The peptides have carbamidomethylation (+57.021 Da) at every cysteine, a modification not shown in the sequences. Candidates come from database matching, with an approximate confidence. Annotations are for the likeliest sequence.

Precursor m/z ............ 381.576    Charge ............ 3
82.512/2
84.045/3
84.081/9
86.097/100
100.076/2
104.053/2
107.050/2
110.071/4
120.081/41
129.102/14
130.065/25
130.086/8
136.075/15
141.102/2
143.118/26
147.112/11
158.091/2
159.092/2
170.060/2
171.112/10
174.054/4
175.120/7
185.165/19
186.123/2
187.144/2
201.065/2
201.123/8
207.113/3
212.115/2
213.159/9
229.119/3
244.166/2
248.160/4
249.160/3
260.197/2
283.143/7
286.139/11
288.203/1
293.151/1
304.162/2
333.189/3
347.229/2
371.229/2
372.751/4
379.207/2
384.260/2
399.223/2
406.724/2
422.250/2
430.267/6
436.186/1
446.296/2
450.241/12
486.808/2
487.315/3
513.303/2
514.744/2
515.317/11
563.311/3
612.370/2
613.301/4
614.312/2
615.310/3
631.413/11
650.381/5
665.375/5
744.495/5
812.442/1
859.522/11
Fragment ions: y1 +K at 147.112, y2 +T at 248.160, y3 +V at 347.229, y4 +V at 446.296, y6 +GK at 631.413, y7 +I at 744.495, y7 2+ at 372.751, y8 +D at 859.522, y8 2+ at 430.267, y9 2+ +I at 486.808, y10 2+ +G at 515.317, b2 +LG at 171.112, b4 +ID at 399.223, y1-H2O at 129.102, y1-NH3 at 130.086, a2 at 143.118, a4 at 371.229, GK internal at 186.123, VT internal at 201.123, ID internal at 229.119, GID internal at 286.139, GKVV internal at 384.260, Imm-K-NH3 at 84.081, Imm-L/I at 86.097
Likeliest peptide: LGIDIGKVVTK (very strong)
Matched intensity: 54%
Cleavages seen: 9 of 10

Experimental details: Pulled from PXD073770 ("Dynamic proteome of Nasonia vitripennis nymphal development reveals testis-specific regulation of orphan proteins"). This sample is of Nasonia vitripennis origin. Proteomic profiling of heads, legs and testes of Nasonia vitripennis males across four successive pupal stages (white, red-eyed white, bicolor, black nymph), with a focus on testis differentiation. Each tissue and stage was sampled as three independent pools of 64 wasps. Digestion: trypsin. Measurements were performed with Q Exactive HF as the instrument.